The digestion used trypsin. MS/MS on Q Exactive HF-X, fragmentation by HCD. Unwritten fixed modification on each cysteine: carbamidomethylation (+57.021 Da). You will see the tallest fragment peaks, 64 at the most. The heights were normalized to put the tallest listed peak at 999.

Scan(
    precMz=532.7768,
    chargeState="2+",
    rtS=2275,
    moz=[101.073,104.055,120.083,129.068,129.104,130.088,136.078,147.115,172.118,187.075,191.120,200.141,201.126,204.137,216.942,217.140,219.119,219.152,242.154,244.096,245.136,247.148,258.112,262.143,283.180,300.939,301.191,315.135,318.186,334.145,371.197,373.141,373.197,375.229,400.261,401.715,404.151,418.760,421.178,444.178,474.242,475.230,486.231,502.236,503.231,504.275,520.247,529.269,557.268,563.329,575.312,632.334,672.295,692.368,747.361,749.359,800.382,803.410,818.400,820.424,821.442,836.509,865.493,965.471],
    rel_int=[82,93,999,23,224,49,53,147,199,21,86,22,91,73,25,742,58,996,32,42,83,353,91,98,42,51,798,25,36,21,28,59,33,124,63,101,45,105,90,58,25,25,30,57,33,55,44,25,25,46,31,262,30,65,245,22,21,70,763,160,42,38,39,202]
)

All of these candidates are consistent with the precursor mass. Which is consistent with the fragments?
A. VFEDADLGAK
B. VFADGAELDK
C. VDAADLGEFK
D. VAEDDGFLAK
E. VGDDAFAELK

B. b and y ions with a match: 4 for A, 11 for B, 2 for C, 2 for D and 2 for E.

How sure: secure, 99%
Peak annotations: 101.073 = int. GA-CO, 120.083 = imm(F), 129.068 = int. GA, 129.104 = y1-H2O+, 130.088 = y1-NH3+, 147.115 = y1+, 187.075 = int. AD, 219.152 = a2+, 244.096 = int. ADG, 247.148 = b2+, 258.112 = int. GAE, 262.143 = y2+, 315.135 = int. ADGA, 318.186 = b3+, 334.145 = int. FAD, 371.197 = int. GAEL, 373.141 = int. DGAE, 375.229 = y3+, 504.275 = y4+, 575.312 = y5+, 632.334 = y6+, 747.361 = y7+, 800.382 = y8-H2O+, 803.410 = b8+, 818.400 = y8+, 965.471 = y9+